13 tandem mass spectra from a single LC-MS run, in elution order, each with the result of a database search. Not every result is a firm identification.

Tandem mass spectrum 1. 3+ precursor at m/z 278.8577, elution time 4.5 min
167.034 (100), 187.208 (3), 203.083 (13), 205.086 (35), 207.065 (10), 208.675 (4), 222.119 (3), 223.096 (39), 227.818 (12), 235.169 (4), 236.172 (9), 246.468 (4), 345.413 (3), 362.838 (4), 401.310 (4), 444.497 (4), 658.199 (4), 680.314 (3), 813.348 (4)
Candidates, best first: unassigned
Precursor neutral mass: 833.551 Da

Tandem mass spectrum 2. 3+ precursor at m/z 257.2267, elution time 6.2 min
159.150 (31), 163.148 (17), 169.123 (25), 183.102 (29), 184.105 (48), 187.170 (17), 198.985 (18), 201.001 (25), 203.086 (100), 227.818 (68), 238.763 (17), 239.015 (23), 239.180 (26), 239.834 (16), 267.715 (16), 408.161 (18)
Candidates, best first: unidentified
Precursor neutral mass: 768.658 Da

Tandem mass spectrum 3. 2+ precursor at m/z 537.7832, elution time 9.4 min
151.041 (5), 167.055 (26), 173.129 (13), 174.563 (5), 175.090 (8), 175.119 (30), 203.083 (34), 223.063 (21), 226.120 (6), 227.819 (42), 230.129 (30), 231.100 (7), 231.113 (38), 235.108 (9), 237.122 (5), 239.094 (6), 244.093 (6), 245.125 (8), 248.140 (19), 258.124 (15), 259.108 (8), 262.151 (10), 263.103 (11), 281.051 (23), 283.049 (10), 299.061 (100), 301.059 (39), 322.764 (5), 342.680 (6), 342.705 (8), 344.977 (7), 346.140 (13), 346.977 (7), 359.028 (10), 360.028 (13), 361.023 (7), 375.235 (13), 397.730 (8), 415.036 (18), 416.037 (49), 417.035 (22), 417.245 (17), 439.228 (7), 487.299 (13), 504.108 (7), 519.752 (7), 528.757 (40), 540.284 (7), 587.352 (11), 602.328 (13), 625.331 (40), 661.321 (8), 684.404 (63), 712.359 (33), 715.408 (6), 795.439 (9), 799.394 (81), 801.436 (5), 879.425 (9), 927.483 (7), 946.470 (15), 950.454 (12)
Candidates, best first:
  FDQPGLGNVK (confidence 85%)
Backbone bonds with an ion: 5 of 9 | Precursor neutral mass: 1073.552 Da
Interpreted peaks: {"a2": 235.108, "b2": 263.103, "y7 2+": 342.705, "y4": 417.245, "y6": 587.352, "y7": 684.404, "y8-NH3": 795.439, "y9": 927.483}

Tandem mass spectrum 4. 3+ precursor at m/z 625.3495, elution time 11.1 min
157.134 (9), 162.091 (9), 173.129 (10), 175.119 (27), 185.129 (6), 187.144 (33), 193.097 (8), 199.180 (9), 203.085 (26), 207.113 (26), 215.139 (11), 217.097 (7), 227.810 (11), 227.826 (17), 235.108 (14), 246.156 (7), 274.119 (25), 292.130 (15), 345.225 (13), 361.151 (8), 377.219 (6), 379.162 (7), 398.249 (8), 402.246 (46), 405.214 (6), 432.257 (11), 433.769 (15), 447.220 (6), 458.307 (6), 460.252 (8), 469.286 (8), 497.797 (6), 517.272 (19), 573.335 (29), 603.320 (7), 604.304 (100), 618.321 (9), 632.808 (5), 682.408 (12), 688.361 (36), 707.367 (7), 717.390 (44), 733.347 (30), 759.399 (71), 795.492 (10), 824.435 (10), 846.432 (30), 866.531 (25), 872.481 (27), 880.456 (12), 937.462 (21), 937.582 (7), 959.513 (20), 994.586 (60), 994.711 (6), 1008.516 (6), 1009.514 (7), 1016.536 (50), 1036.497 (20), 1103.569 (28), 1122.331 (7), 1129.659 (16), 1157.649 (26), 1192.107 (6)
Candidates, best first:
  LLARPMLAAGYISNGVAR picked at isotope +1 (confidence 90%)
Backbone bonds with an ion: 11 of 17 | Precursor neutral mass: 1873.027 Da (M+1 peak)
Interpreted peaks: {"y1": 175.119, "a2": 199.180, "y2": 246.156, "int(AGY)": 292.130, "y3": 345.225, "b7 2+": 398.249, "y4": 402.246, "int(AGYI)": 405.214, "b8 2+": 433.769, "b9 2+": 469.286, "b10 2+": 497.797, "y6": 603.320, "b6": 682.408, "b7": 795.492, "b8": 866.531, "b10": 994.586, "a11": 1129.659, "b11": 1157.649}

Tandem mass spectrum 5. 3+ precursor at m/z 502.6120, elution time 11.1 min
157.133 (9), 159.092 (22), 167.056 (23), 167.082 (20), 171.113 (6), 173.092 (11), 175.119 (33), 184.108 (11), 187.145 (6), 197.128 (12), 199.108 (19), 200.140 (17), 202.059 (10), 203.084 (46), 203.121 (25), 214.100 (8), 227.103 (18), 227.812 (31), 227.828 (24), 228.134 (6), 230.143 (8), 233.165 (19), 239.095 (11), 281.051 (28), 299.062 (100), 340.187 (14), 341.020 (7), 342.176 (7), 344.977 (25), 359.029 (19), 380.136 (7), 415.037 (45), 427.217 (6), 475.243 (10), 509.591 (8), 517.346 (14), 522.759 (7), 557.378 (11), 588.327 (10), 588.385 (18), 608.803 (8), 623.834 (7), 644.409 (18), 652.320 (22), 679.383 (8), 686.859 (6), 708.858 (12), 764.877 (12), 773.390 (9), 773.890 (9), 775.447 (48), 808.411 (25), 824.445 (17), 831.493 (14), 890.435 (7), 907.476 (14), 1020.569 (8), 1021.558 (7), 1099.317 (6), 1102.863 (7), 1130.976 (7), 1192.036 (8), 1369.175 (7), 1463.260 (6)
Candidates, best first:
  NLLNNLYFNPKR (confidence 30%)
Precursor neutral mass: 1504.814 Da
Interpreted peaks: {"y1": 175.119, "a2": 200.140, "b2": 228.134, "y6": 824.445}

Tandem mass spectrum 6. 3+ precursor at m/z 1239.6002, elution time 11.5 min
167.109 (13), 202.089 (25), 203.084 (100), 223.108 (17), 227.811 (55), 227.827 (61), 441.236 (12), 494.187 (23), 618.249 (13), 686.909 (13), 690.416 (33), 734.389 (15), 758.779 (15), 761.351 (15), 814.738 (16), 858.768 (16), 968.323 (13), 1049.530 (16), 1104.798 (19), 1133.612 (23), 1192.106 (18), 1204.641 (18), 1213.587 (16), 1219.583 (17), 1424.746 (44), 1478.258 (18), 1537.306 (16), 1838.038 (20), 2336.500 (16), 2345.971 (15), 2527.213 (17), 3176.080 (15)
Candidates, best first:
  SYGGEAAQGTDGVVQTVTDTNGAIGYADASAVGSLKSAK (confidence 60%)
Precursor neutral mass: 3715.779 Da
Interpreted peaks: {"a2": 223.108, "b5": 494.187, "b7-H2O": 618.249, "y7": 690.416, "y12": 1133.612, "y13": 1204.641, "y15": 1424.746}

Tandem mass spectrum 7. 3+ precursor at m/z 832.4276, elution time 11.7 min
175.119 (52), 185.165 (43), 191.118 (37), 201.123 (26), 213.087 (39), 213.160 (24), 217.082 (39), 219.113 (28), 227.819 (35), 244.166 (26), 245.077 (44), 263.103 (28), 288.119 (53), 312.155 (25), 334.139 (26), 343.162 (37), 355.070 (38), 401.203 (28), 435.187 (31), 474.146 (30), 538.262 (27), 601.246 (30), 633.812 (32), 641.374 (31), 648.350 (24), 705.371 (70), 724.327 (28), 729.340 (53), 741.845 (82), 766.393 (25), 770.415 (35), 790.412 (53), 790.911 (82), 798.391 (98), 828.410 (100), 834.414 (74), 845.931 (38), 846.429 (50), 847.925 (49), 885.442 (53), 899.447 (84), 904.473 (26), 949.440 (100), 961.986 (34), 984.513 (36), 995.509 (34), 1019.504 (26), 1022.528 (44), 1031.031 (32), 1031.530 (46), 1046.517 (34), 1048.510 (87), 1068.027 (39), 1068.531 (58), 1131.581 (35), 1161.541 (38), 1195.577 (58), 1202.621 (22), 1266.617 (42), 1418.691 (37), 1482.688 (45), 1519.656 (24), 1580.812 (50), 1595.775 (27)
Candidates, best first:
  IM[Oxidation]FPDAAGARDLRTDGGHIGRPR (confidence 60%)
Precursor neutral mass: 2494.261 Da
Interpreted peaks: {"y1": 175.119, "b14 2+": 766.393, "b10": 1046.517, "b11": 1161.541}

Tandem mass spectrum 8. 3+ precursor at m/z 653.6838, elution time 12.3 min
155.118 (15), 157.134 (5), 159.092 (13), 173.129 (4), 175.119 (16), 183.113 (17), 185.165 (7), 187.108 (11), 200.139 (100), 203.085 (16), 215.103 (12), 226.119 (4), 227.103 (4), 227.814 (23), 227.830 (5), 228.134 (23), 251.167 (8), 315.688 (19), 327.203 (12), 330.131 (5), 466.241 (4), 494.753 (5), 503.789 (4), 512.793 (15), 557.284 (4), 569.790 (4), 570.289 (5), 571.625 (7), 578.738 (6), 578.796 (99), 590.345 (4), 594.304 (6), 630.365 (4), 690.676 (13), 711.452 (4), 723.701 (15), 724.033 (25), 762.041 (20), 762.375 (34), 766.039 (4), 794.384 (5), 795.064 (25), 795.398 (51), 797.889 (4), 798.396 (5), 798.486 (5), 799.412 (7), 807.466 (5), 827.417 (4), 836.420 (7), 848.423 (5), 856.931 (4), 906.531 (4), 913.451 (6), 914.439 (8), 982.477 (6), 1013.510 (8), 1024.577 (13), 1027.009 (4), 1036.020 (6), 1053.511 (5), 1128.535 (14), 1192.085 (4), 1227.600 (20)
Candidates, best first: unidentified
Precursor neutral mass: 1958.030 Da

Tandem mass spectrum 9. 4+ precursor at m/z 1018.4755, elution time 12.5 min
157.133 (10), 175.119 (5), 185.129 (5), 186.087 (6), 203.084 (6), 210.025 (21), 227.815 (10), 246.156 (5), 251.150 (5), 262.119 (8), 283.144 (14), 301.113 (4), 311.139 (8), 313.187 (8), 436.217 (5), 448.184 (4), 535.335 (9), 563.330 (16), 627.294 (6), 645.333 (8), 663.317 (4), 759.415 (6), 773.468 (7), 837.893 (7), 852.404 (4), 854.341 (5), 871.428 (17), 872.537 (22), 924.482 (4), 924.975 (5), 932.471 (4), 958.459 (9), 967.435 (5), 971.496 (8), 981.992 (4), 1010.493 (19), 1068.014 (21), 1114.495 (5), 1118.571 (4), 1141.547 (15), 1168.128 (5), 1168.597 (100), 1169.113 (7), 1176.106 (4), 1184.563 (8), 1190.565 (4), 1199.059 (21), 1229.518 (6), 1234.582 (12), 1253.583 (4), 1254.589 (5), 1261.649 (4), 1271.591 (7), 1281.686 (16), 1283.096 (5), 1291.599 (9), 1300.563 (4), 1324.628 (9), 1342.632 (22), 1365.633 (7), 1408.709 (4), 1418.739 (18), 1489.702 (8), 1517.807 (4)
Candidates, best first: none found
Precursor neutral mass: 4069.873 Da

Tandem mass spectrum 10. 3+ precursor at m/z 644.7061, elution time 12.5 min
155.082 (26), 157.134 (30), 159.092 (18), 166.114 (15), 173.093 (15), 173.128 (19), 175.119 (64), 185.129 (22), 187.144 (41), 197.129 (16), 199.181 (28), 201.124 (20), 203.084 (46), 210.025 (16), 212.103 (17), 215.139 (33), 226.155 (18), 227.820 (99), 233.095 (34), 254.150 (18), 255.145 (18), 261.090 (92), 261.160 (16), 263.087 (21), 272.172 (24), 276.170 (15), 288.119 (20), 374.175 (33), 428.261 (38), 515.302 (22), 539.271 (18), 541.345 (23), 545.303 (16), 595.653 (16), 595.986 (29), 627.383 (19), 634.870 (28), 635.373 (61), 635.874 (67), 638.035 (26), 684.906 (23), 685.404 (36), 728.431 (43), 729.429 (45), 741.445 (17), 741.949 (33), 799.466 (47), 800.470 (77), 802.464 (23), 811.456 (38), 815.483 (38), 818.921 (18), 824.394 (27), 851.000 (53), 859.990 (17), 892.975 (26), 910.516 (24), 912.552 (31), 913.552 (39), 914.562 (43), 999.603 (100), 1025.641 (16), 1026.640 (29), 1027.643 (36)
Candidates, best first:
  LTDALGSFKPTFILGVPR (confidence 85%)
Backbone bonds with an ion: 6 of 17 | Precursor neutral mass: 1931.096 Da
Interpreted peaks: {"y1": 175.119, "a2": 187.144, "b2-H2O": 197.129, "b2": 215.139, "y2-NH3": 255.145, "y2": 272.172, "y4": 428.261, "y5": 541.345, "y9": 999.603}

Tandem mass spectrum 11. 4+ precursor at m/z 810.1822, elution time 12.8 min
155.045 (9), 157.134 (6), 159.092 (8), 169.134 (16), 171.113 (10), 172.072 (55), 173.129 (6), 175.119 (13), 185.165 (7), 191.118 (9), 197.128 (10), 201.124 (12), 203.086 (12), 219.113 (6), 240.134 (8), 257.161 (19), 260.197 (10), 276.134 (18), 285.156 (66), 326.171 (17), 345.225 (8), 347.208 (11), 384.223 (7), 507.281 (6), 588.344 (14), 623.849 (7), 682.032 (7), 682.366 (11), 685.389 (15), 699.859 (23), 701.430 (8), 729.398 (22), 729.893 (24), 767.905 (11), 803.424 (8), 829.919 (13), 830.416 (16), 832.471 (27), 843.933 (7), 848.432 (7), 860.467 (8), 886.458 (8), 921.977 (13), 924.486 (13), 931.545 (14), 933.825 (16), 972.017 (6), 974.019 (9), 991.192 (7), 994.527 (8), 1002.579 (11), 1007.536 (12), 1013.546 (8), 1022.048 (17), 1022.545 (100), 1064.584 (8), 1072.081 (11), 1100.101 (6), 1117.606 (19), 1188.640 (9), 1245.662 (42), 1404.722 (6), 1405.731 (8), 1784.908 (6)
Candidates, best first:
  LGPTATAEDALALAEKLDPNAEPGRLTFVTR (confidence 60%)
Precursor neutral mass: 3236.700 Da
Interpreted peaks: {"b2": 171.113, "y1": 175.119, "y11 2+": 623.849, "y13 2+": 729.398, "y13 2+ iso1": 729.893, "b16-H2O 2+": 767.905, "y8-H2O": 931.545, "y17 2+": 972.017, "y18 2+": 1007.536}

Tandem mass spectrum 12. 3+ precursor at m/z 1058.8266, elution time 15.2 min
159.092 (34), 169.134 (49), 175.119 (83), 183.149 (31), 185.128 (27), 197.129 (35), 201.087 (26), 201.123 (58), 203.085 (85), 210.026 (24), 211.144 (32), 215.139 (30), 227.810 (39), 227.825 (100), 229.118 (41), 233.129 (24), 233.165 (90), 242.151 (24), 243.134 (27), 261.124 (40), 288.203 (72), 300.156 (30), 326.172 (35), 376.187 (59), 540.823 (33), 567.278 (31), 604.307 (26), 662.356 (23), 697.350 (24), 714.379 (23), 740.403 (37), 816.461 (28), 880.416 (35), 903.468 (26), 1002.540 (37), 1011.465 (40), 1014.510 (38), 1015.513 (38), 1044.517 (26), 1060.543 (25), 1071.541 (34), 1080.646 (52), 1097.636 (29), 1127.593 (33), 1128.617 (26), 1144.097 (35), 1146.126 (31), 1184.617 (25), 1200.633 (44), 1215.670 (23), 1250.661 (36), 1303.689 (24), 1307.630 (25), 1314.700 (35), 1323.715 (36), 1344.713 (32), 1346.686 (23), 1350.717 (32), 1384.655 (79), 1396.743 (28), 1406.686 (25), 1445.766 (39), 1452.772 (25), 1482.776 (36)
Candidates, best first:
  EFFQTLAEIQFESGYPYIMFEDTVNR (confidence 50%)
  EFFQTLAELQFESGYPYIMFEDTVNR (confidence 5%)
I/L variants: identical fragment masses.
Precursor neutral mass: 3173.458 Da
Interpreted peaks (best match): {"y1": 175.119, "y5": 604.307, "y7": 880.416, "y8": 1011.465, "y11": 1384.655}

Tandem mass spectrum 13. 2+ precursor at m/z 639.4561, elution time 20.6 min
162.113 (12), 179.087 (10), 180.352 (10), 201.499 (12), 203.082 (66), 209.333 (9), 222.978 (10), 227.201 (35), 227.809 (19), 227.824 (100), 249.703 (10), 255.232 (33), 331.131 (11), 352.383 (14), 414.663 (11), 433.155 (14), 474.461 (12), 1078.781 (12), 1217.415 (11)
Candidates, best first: none found
Precursor neutral mass: 1276.898 Da

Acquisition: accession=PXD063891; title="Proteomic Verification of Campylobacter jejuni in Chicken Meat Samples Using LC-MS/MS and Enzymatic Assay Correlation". Bacterial colonies isolated from retail chicken meat, screened with a chromogenic hippuricase assay for Campylobacter jejuni, were analysed by shotgun proteomics to verify species identity. Isolates with both positive and negative enzymatic results were included. Colonies lysed in urea or SDS loading buffer with heat, short SDS-PAGE stacking into one band, in-gel trypsin digestion, desalting; nanoLC C18 20-min gradient, Orbitrap Exploris 240 positive mode DDA. Sample conditions: material: bacterial colonies isolated from retail chicken meat; medium: selective agar, microaerobic, 37 °C; extract: whole-cell lysate, in-gel trypsin digest. The sample was digested using trypsin. MS/MS acquired on Orbitrap Exploris 240.